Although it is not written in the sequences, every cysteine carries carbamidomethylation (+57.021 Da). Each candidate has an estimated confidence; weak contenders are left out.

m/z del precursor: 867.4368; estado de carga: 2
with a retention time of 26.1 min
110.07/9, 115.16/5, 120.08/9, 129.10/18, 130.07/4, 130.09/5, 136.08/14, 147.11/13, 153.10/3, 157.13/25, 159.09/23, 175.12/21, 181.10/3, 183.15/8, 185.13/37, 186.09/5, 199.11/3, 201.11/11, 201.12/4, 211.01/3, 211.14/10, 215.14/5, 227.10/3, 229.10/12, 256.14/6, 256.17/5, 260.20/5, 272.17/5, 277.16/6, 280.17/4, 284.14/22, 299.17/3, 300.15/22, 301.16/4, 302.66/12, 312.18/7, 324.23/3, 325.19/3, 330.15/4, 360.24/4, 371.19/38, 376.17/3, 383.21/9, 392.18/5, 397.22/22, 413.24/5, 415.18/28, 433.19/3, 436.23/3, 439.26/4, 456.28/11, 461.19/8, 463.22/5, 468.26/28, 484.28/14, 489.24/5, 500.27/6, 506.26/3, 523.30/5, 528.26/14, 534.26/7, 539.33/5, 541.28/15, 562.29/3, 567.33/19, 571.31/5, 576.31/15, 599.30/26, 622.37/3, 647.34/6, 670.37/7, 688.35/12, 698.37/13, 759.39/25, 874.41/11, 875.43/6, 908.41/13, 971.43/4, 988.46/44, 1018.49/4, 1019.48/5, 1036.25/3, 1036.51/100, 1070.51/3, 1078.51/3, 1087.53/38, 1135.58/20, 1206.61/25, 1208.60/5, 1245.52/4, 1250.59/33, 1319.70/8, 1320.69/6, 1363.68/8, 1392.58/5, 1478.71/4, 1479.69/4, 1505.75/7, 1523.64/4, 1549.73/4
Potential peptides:
* MPWLAVPFTDSEGRK (99%)
PTMs: none
Bond coverage: 8 of 14
Residues the ladder does not order: M1-P2, P7-D10, S11-E12, G13-R14
Matched peaks:
* 147.11 = y1 +K
* 360.24 = y3 +GR
* 576.31 = y5 +SE
* 1036.51 = y9
* 1135.58 = y10 +V
* 1206.61 = y11 +A
* 1319.70 = y12 +L
* 229.10 = b2 +MP
* 415.18 = b3 +W
* 528.26 = b4 +L
* 599.30 = b5 +A
* 698.37 = b6 +V
* 129.10 = y1-H2O
* 130.09 = y1-NH3
* 1018.49 = y9-H2O
* 1019.48 = y9-NH3
* 201.11 = a2
* 500.27 = a4
* 571.31 = a5
* 670.37 = a6
* 397.22 = PWL internal
* 468.26 = PWLA internal
* 567.33 = PWLAV internal
* 120.08 = imm. F
* 159.09 = imm. W

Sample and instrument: The sample derives from Brachypodium distachyon. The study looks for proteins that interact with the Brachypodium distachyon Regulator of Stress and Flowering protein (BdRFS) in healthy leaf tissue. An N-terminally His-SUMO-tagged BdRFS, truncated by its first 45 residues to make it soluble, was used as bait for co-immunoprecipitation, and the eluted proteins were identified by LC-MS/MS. Sample details: material: leaf; health: healthy; extract: co-immunoprecipitation eluate, in-gel trypsin digest. Digestion protease: trypsin. Peptides were fragmented with HCD and the spectra were recorded on Q Exactive HF.